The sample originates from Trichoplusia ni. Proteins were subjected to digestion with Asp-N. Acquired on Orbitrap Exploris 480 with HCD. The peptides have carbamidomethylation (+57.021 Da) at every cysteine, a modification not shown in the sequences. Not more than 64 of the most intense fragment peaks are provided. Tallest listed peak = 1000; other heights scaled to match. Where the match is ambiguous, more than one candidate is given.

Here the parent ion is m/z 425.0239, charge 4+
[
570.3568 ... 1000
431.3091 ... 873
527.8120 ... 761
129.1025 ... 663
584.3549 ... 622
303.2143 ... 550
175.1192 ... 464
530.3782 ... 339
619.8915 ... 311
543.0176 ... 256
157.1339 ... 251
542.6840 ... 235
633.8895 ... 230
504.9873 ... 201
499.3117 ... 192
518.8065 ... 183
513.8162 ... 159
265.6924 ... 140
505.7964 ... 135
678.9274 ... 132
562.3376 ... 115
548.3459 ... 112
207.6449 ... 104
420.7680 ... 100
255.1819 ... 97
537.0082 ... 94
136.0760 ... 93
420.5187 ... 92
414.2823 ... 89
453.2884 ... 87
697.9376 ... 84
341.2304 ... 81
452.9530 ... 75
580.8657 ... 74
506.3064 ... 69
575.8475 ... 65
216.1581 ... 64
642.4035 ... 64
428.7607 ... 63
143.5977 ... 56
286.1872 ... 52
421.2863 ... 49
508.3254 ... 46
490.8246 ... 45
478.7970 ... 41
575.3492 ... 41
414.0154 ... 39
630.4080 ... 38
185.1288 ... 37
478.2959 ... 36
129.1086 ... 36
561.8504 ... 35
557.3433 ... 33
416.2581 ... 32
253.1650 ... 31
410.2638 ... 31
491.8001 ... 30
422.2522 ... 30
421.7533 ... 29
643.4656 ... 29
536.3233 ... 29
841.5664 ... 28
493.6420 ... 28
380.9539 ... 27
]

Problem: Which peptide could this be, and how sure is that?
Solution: AIRPVYRPTIVKKR
Certainty: 0.99

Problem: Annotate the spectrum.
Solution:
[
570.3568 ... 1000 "?"
431.3091 ... 873 "y3"
527.8120 ... 761 "b9++"
129.1025 ... 663 "?"
584.3549 ... 622 "b10++"
303.2143 ... 550 "y2"
175.1192 ... 464 "y1"
530.3782 ... 339 "y4"
619.8915 ... 311 "?"
543.0176 ... 256 "y13+++ M+1"
157.1339 ... 251 "a2"
542.6840 ... 235 "y13+++"
633.8895 ... 230 "b11++"
504.9873 ... 201 "y12+++"
499.3117 ... 192 "?"
518.8065 ... 183 "b9-H2O++"
513.8162 ... 159 "?"
265.6924 ... 140 "y4++"
505.7964 ... 135 "?"
678.9274 ... 132 "y11++"
562.3376 ... 115 "?"
548.3459 ... 112 "?"
207.6449 ... 104 "y3-NH3++"
420.7680 ... 100 "prec-NH3++++"
255.1819 ... 97 "?"
537.0082 ... 94 "?"
136.0760 ... 93 "Y immonium"
420.5187 ... 92 "prec-H2O++++"
414.2823 ... 89 "y3-NH3"
453.2884 ... 87 "y11+++ M+1"
697.9376 ... 84 "b12++"
341.2304 ... 81 "b3"
452.9530 ... 75 "y11+++"
580.8657 ... 74 "y9++"
506.3064 ... 69 "?"
575.8475 ... 65 "b10-NH3++"
216.1581 ... 64 "y3++"
642.4035 ... 64 "?"
428.7607 ... 63 "b7++"
143.5977 ... 56 "y2-NH3++"
286.1872 ... 52 "y2-NH3"
421.2863 ... 49 "y7++"
508.3254 ... 46 "b13+++"
490.8246 ... 45 "y8-NH3++"
478.7970 ... 41 "?"
575.3492 ... 41 "b10-H2O++"
414.0154 ... 39 "?"
630.4080 ... 38 "y10++"
185.1288 ... 37 "b2"
478.2959 ... 36 "?"
129.1086 ... 36 "?"
561.8504 ... 35 "?"
557.3433 ... 33 "?"
416.2581 ... 32 "?"
253.1650 ... 31 "?"
410.2638 ... 31 "?"
491.8001 ... 30 "?"
422.2522 ... 30 "?"
421.7533 ... 29 "?"
643.4656 ... 29 "y5"
536.3233 ... 29 "?"
841.5664 ... 28 "y7"
493.6420 ... 28 "?"
380.9539 ... 27 "?"
]

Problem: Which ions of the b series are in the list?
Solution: b2, b3, b7, b9, b10, b11, b12 and b13.

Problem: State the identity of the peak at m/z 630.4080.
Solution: For m/z 630.4080, the assignment is y10++: the last 10 residues (VYRPTIVKKR), charge 2+.